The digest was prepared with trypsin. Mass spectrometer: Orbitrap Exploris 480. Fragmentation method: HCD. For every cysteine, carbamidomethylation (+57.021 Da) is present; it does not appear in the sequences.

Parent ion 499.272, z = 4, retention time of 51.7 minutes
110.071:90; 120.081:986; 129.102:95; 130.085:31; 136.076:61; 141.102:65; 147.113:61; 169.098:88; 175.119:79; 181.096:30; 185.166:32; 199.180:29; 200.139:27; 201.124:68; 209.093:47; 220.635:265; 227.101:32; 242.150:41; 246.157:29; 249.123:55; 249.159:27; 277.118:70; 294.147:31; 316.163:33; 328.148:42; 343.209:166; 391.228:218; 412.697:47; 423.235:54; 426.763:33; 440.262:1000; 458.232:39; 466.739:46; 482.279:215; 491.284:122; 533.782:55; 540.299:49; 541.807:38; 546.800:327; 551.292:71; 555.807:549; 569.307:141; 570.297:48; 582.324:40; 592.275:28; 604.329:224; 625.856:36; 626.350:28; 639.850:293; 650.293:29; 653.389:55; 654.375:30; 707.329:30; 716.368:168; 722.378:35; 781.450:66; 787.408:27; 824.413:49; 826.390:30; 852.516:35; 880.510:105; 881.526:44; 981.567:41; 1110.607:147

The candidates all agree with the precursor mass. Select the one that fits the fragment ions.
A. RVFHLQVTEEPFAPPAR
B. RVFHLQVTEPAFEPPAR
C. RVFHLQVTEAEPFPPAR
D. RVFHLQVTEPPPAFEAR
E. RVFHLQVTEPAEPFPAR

Answer: B
Matches (b and y ions) = 15 for A, 20 for B, 15 for C, 13 for D and 17 for E.

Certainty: confident, 99%
Peak annotations:
  175.12 y1 +R
  246.16 y2 +A
  343.21 y3 +P
  440.26 y4 +P
  220.64 y4++
  569.31 y5 +E
  716.37 y6 +F
  787.41 y7 +A
  540.30 b4
  653.39 b5 +L
  781.45 b6 +Q
  391.23 b6++
  880.51 b7 +V
  981.57 b8 +T
  491.28 b8++
  1110.61 b9 +E
  555.81 b9++
  604.33 b10++ +P
  639.85 b11++ +A
  551.29 b14+++ +FEP
  423.24 y4-NH3
  120.08 b2-NH3++
  482.28 b8-H2O++
  546.80 b9-H2O++
  852.52 a7
  141.10 PA-CO internal
  169.10 PA internal
  201.12 VT internal
  209.09 EP-H2O internal
  227.10 EP internal
  242.15 LQ internal
  249.12 FE-CO internal
  277.12 FE internal
  328.15 TEP internal
  110.07 imm(H)